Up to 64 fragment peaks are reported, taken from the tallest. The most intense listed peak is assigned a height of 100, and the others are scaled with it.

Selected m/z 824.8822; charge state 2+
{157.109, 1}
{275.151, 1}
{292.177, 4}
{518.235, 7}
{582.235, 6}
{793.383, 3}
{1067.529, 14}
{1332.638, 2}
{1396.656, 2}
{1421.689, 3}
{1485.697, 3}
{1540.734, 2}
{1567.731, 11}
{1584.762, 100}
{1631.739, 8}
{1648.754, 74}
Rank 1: RYM[Oxidation]DAWNTVSRAY, 60%
Neutral mass: 1647.750 Da
Assigned peaks:
{157.109, 1} unassigned
{275.151, 1} unassigned
{292.177, 4} a2
{518.235, 7} b4-CH4SO
{582.235, 6} b4
{793.383, 3} y7-NH3
{1067.529, 14} y9
{1332.638, 2} b11-CH4SO
{1396.656, 2} b11
{1421.689, 3} unassigned
{1485.697, 3} unassigned
{1540.734, 2} unassigned
{1567.731, 11} unassigned
{1584.762, 100} unassigned
{1631.739, 8} unassigned
{1648.754, 74} prec

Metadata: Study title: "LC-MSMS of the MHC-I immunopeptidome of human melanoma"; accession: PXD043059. The sample material stems from Homo sapiens. Proteolytic digestion was not part of the sample preparation. Analysis was carried out on orbitrap.